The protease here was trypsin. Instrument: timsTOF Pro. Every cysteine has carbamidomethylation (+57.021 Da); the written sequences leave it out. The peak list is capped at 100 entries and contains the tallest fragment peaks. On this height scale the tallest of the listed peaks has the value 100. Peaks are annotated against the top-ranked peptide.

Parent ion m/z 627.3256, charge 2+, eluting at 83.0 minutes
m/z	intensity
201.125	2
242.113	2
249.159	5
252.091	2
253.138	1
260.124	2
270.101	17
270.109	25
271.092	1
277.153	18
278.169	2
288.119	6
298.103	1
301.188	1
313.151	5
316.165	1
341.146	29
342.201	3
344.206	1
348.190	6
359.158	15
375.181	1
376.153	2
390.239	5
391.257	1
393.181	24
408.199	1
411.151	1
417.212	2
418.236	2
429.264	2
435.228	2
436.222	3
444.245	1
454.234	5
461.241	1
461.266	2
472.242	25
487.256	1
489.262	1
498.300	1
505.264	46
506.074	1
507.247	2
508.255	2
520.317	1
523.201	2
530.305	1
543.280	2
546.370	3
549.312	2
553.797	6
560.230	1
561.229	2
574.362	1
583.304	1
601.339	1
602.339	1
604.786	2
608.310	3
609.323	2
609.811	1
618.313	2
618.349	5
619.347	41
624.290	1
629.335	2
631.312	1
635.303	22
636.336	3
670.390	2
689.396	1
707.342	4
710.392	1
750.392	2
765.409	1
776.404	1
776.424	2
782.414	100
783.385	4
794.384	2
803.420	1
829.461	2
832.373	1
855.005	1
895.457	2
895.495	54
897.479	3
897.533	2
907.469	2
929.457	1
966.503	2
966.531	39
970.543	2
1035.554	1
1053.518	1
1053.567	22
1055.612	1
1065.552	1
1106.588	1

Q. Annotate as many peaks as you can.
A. IY-CO internal 249.159; a3 260.124; b3-H2O 270.109; IY internal 277.153; b3 288.119; b4-H2O 341.146; ILD internal 342.201; AIY internal 348.190; b4 359.158; y3-NH3 376.153; IYI internal 390.239; y3 393.181; a5 444.245; b5-H2O 454.234; b5 472.242; YILD internal 505.264; y10-H2O++ 553.797; y5-H2O 601.339; y5 619.347; b6 635.303; y6 782.414; y7 895.495; y8 966.531; y9-H2O 1035.554; y9 1053.567; y10-H2O 1106.588

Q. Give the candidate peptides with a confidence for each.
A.
1. [Acetyl]-SASAIYILDMK (0.99)

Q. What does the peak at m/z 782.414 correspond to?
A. At m/z 782.414: y6, corresponding to the last 6 residues (YILDMK), charge 1+.

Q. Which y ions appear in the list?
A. y3, y5, y6, y7, y8 and y9.